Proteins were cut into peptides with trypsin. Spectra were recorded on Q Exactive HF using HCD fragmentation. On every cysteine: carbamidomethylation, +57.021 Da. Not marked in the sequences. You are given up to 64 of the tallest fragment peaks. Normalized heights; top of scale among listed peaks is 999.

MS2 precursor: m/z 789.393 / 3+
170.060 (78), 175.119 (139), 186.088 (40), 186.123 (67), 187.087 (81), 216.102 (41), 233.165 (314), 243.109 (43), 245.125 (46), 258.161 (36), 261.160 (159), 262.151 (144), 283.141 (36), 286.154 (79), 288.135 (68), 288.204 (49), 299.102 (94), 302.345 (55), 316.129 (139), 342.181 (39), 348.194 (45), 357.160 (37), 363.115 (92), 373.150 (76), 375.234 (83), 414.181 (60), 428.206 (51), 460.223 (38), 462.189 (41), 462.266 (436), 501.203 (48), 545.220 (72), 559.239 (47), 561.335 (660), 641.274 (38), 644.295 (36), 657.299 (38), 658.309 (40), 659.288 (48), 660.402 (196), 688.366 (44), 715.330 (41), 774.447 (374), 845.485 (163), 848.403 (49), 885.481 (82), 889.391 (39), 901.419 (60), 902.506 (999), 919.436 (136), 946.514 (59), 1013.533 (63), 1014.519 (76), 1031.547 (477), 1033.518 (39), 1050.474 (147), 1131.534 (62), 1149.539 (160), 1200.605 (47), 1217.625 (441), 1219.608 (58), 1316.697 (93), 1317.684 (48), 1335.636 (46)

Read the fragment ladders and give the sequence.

The uncharged mass of the precursor at m/z 789.393 (3+) is 2365.157 Da.

Take water plus a proton (19.018) as the start and read the y series from the C-terminus:
y1 175.119: +156.101 = R
y2 262.151: +87.032 = S
y3 375.234: +113.083 = L/I
y4 462.266: +87.032 = S
y5 561.335: +99.069 = V
y6 660.402: +99.067 = V
y7 774.447: +114.045 = N
y8 845.485: +71.038 = A
y9 902.506: +57.021 = G
y10 1031.547: +129.041 = E
y11 1217.625: +186.078 = W
y12 1316.697: +99.072 = V
From: last y ion; to: whole peptide (MH+); difference: 1049.47 = unidentified residues

b ladder as read from the N-terminus, with a proton (1.007) as the base:
b2 261.160: +260.153 = a gap that fits F + L/I (order open)
b3 348.194: +87.034 = S
b(n) 688.366: +340.172 = unidentified residues
b(n) 848.403: +160.037 = C(+57.02)
b(n) 919.436: +71.033 = A
b(n) 1050.474: +131.038 = M
b(n) 1149.539: +99.065 = V

Putting the steps together: {260.153}S{340.172}CAMVWEGANVVSLSR. This is not a full sequence. Any L could be I.

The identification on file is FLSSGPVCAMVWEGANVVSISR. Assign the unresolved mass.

260.153 Da is FL, whose residues add up to 260.152.
340.172 Da is SGPV, whose residues add up to 340.175.
Peptide mass: 2365.156 Da (calculated).

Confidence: 99%
Labelled peaks:
- y1, 175.119
- y2, 262.151
- y3, 375.234
- y4, 462.266
- y5, 561.335
- y6, 660.402
- y7, 774.447
- y8, 845.485
- y9, 902.506
- y10, 1031.547
- y11, 1217.625
- y12, 1316.697
- b2, 261.160
- b3, 348.194
- b7, 688.366
- b8, 848.403
- b9, 919.436
- b10, 1050.474
- b11, 1149.539
- y2-NH3, 245.125
- y9-NH3, 885.481
- y10-H2O, 1013.533
- y10-NH3, 1014.519
- y11-NH3, 1200.605
- b9-H2O, 901.419
- b11-H2O, 1131.534
- a2, 233.165
- internal AN, 186.088
- internal GAN, 243.109
- internal VW-CO, 258.161
- internal VW, 286.154
- internal WE-CO, 288.135
- internal WE, 316.129
- internal PVC, 357.160
- internal CAM, 363.115
- internal WEG, 373.150
- internal GPVC, 414.181
- internal PVCAM, 559.239
- internal PVCAMV, 658.309